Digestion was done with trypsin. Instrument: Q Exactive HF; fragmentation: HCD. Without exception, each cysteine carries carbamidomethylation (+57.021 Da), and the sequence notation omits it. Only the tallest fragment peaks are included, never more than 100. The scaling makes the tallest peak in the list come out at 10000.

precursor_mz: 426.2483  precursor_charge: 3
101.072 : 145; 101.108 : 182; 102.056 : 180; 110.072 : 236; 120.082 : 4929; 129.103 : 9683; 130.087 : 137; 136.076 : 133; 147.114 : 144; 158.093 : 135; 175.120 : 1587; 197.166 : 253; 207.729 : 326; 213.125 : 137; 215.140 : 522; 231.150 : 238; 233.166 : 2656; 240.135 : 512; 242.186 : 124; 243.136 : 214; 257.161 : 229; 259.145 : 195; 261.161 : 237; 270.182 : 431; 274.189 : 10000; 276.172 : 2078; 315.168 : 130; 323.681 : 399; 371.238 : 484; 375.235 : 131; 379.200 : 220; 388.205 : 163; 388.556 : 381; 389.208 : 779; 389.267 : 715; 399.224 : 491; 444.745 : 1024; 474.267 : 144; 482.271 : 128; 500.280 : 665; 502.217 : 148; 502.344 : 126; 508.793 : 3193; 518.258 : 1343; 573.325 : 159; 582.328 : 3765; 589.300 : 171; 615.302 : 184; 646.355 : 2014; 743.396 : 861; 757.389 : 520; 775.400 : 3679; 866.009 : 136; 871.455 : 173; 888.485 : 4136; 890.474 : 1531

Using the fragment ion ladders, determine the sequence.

Converting the precursor at m/z 426.2483 (3+) to neutral mass gives 1275.723 Da.

y series | from C-terminus | start H2O + H+ (19.018):
y1 175.120: +156.102 = R
y2 274.189: +99.069 = V
y4 518.258: +244.069 = a gap that could be D + E, or M(+15.99) + P
y5 646.355: +128.097 = K
y6 775.400: +129.045 = E
y7 888.485: +113.085 = L/I
End of the y ladder to MH+: 388.25 = an unread stretch

b-ion series, N-terminus onward, starting at 1.007 (a proton):
b2 261.161: +260.154 = a gap that could be F + L/I
b4 502.344: +241.183 = a gap that could be K + L/I

Between the cleavages of b 261.161 and y 888.485, by the precursor mass: 128.09 = K

Result: <gap 260.154>KLEK<gap 244.069>VR, incomplete where a mass is shown. Mass does not tell L from I, so L stands for either.

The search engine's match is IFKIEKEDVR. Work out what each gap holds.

IF weighs 260.152, for the gap of 260.154.
ED weighs 244.070, for the gap of 244.069.
Peptide mass: 1275.719 Da (calculated).

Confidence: very strong
Labelled peaks: 274.189 [y_2], 120.082 [imm(F)], 888.485 [y_7], 582.328 [y_9²⁺], 775.400 [y_6], 508.793 [y_8²⁺], 233.166 [a_2], 276.172 [internal-FK], 646.355 [y_5], 175.120 [y_1], 518.258 [y_4], 444.745 [y_7²⁺], 500.280 [y_8-NH3²⁺], 215.140 [internal-IE-CO], 757.389 [y_6-H2O], 371.238 [b_6-H2O²⁺], 323.681 [y_5²⁺], 388.556 [y_9³⁺], 261.161 [b_2], 257.161 [y_2-NH3], 379.200 [y_6-H2O²⁺], 243.136 [internal-IE], 101.108 [imm(K)], 102.056 [imm(E)], 871.455 [y_7-NH3], 388.205 [y_6²⁺], 573.325 [y_9-H2O²⁺], 502.217 [internal-EKED], 158.093 [y_1-NH3], 315.168 [y_5-NH3²⁺], 502.344 [b_4], 242.186 [internal-KI]